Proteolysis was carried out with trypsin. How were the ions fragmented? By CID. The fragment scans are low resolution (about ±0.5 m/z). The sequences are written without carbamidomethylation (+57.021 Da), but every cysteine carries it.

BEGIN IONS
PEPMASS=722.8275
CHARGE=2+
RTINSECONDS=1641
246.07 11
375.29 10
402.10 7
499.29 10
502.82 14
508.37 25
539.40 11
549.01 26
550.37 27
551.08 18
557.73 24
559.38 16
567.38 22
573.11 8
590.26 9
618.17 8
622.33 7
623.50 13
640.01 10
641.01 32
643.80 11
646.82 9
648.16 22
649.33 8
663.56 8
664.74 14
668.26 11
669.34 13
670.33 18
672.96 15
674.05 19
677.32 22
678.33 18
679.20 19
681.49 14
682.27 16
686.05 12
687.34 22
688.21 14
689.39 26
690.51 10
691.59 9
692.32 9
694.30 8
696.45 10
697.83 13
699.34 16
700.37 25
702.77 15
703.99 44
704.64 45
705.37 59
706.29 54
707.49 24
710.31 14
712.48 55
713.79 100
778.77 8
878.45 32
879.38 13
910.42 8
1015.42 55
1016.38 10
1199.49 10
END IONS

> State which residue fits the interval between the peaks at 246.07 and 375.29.
A residue mass of 129.04, that of glutamate (E), matches the observed gap of 129.22.

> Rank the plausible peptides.
SGADVHTELCEAR
Estimated confidence: 99%

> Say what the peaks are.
{"246.07": "y2", "375.29": "y3", "648.16": "y5", "878.45": "y7", "1015.42": "y8", "508.37": "y8^2", "557.73": "y9^2", "567.38": "b6", "668.26": "b7", "910.42": "b9", "1199.49": "b11", "402.10": "a5", "713.79": "prec-18^2", "649.33": "y5 iso1", "879.38": "y7 iso1", "1016.38": "y8 iso1"}

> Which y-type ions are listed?
y2, y3, y5, y7, y8 and y9.